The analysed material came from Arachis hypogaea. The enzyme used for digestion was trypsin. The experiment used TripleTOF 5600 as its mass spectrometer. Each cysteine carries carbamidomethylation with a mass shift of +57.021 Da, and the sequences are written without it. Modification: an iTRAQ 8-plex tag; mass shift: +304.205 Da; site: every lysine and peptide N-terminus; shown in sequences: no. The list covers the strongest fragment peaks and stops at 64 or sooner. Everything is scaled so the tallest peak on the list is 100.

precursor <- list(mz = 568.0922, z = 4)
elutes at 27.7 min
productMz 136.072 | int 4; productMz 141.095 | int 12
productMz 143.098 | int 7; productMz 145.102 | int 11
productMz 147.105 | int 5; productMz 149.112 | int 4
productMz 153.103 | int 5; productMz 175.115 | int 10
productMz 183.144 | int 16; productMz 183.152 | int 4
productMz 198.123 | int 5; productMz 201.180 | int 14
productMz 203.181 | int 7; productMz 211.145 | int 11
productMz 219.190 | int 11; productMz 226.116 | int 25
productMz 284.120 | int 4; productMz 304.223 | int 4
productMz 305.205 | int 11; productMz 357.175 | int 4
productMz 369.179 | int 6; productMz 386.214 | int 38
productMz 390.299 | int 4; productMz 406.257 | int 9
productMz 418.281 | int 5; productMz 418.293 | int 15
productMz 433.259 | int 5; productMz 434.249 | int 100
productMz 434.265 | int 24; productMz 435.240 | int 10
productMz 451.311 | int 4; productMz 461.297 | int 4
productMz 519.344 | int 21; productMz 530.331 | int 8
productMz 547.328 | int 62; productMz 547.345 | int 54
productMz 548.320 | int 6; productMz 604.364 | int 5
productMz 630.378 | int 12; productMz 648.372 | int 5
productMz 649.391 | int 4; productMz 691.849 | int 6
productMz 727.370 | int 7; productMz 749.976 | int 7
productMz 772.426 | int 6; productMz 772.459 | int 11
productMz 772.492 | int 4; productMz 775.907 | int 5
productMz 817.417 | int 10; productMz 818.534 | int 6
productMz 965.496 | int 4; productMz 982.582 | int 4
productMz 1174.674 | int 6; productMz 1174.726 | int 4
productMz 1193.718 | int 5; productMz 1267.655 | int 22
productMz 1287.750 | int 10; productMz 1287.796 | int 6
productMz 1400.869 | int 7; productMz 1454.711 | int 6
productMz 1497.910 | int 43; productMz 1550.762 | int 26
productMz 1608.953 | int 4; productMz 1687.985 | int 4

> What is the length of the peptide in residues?
Number of residues: 15.

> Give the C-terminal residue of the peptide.
That is arginine (R).

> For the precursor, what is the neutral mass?
That works out to 2268.340 Da: (m/z − 1.00728) × 4.

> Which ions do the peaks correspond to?
int(IDQ) at 357.18; y4+ at 386.21; a1+ at 406.26; b1+ at 434.25; a2+ at 519.34; y7++ at 530.33; b2+ at 547.35; b4+ at 772.46; b6+ at 982.58; y8+ at 1174.67; y9+ at 1287.75; y10+ at 1400.87; y11+ at 1497.91; y12-NH3+ at 1608.95

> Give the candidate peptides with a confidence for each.
EIPQPLIDQLKPGGR
Confidence in the match: very strong
Also possible: -

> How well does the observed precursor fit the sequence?
m/z (calc) = 568.0927; error = -0.8 ppm.

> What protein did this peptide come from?
Protein-L-isoaspartate O-methyltransferase (Ahy_B01g054088, A0A445AT92), residues 183 to 197 (not unique: other genes encoding it, 1).